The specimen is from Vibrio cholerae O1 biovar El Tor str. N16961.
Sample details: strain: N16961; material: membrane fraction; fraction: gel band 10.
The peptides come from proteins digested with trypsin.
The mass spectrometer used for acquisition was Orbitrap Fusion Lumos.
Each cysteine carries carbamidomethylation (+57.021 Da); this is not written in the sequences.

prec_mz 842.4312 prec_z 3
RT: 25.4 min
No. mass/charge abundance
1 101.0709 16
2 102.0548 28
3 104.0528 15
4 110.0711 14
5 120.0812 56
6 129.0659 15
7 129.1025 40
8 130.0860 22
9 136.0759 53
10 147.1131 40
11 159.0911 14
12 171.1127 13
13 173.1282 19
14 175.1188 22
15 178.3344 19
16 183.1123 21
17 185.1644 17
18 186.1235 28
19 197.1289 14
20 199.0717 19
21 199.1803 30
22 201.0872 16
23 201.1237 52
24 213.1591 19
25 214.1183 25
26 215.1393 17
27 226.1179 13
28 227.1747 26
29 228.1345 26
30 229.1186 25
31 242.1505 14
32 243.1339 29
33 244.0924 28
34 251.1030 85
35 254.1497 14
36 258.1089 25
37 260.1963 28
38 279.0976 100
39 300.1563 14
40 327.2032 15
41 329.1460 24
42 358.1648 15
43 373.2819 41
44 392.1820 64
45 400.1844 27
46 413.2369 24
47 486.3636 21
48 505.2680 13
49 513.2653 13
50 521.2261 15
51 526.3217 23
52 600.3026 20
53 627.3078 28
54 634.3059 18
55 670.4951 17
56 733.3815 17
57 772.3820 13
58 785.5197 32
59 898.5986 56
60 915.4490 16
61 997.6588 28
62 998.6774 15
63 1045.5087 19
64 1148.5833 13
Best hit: DYILEVEEGSDMM[Oxidation]VLDALILLK
Probability: 55%
Other possibilities: DYILEVEEGSDM[Oxidation]MVLDALILLK [40%]
These differ only in where the modification sits.
Protein: Succinate dehydrogenase iron-sulfur subunit (VC_2088, Q9KQB2)
Position in protein: 22-43
Taxon: Vibrio cholerae
Fragment assignments for the leading candidate: 147.11 = y1; 260.20 = y2; 373.28 = y3; 486.36 = y4; 670.50 = y6; 785.52 = y7; 898.60 = y8; 997.66 = y9; 279.10 = b2; 392.18 = b3; 505.27 = b4; 634.31 = b5; 733.38 = b6; 129.10 = y1-H2O; 130.09 = y1-NH3; 251.10 = a2; 300.16 = internal LDA; 413.24 = internal LDAL; 102.05 = imm. E; 104.05 = imm. M; 136.08 = imm. Y